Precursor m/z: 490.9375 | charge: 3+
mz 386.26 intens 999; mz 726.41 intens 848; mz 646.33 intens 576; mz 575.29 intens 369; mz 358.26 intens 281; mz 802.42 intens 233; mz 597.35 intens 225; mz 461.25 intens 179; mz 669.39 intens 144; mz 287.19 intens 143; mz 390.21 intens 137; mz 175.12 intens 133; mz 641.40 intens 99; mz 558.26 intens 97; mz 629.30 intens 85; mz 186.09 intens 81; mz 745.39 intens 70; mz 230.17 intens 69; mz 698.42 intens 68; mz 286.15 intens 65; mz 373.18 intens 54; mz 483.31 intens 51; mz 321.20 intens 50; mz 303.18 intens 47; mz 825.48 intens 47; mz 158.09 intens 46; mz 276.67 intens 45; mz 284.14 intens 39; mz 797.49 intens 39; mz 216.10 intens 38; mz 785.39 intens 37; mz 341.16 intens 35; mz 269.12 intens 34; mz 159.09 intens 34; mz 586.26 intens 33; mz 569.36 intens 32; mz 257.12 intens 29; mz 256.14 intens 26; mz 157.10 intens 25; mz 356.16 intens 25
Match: [TMT6plex]-GVPWGVANASQR
Conf.: 0.99
Modified residues: a TMT 6/10/11-plex tag on the N-terminus; Molecular formula: C62[13C]4H104N19[15N]O18; Precursor mass error: -2.4 ppm; Share of listed intensity explained: 92%; Protein: Syncrip, isoform O (Syp, A0A0B4KH24); Protein positions: 576-587; Precursor neutral mass: 1469.791 Da
Fragment matches: [(157.10, "internal GV"), (158.09, "y1-NH3"), (159.09, "immonium W"), (175.12, "y1"), (186.09, "internal AN"), (216.10, "internal SQ"), (230.17, "tag ion"), (256.14, "internal PW-CO"), (257.12, "internal ANA"), (284.14, "internal PW"), (286.15, "y2-NH3"), (287.19, "b1"), (303.18, "y2"), (341.16, "internal PWG"), (358.26, "a2"), (373.18, "y3-NH3"), (386.26, "b2"), (390.21, "y3"), (461.25, "y4"), (483.31, "b3"), (558.26, "y5-NH3"), (575.29, "y5"), (629.30, "y6-NH3"), (641.40, "a4"), (646.33, "y6"), (669.39, "b4"), (698.42, "a5"), (726.41, "b5"), (745.39, "y7"), (785.39, "y8-NH3"), (797.49, "a6"), (802.42, "y8"), (825.48, "b6")]

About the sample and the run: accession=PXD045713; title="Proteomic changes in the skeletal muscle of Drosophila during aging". The sample was obtained from Drosophila melanogaster. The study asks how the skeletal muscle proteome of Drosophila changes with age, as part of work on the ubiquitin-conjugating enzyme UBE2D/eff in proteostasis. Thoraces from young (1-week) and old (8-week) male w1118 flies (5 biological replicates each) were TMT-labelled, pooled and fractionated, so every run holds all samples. Sample conditions: run type: fraction series; strain: w1118; material: thorax (skeletal muscle), male; mixed conditions: age 1 week and 8 weeks; fraction: 1. enzyme=trypsin. The instrument in this experiment was Orbitrap Fusion; ions were fragmented by HCD.